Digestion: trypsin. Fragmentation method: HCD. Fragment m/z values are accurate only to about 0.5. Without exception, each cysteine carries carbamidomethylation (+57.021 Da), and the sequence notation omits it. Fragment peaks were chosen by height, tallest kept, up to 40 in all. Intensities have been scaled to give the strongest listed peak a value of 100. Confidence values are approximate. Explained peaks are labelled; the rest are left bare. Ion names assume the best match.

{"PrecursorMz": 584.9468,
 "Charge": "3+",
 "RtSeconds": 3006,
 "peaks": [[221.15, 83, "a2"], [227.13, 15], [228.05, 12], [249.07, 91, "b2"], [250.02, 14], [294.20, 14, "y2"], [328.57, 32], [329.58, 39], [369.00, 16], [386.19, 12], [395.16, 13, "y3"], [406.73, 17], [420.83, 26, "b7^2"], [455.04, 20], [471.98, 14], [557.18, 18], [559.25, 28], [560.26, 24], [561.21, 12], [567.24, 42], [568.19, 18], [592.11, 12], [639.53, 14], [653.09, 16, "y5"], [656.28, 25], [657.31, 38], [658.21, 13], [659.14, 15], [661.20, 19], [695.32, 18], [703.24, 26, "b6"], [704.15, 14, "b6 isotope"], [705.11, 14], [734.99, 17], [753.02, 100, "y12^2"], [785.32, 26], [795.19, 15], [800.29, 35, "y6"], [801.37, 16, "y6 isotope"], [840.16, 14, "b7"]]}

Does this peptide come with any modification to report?
Yes, namely cyclisation to pyroglutamate on the N-terminus.

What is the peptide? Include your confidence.
#1 [Gln->pyro-Glu]-QHPELDHLFEETFK (99%)